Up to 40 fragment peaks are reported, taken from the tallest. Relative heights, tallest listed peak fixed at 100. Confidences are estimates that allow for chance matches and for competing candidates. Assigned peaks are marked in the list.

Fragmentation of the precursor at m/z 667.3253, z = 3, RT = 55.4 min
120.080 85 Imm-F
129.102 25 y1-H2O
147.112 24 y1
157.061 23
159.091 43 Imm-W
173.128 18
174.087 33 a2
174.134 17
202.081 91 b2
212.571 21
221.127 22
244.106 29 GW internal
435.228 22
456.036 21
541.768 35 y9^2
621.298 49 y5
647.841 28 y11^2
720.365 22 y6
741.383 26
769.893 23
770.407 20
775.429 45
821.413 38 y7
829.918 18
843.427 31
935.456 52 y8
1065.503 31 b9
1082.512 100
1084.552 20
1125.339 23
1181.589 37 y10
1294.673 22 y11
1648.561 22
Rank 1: NSNFGWLVFNTVADC[+57.0215]KK, probability 99%
Formula: C90H134N24O26S
Calculated monoisotopic mass: 1998.9622 Da
Error: -4.1 ppm
Share of listed intensity explained: 58%
Bonds covered: 9 of 16
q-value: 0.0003
Taxon: Caenorhabditis elegans

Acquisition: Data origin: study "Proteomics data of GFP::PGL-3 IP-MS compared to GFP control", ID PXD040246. The sample was prepared from Caenorhabditis elegans. Sample details: material: embryos; treatment: heat stress (26 °C); extract: GFP-Trap immunoprecipitation. enzyme=trypsin. These are HCD spectra acquired on Orbitrap Exploris 480.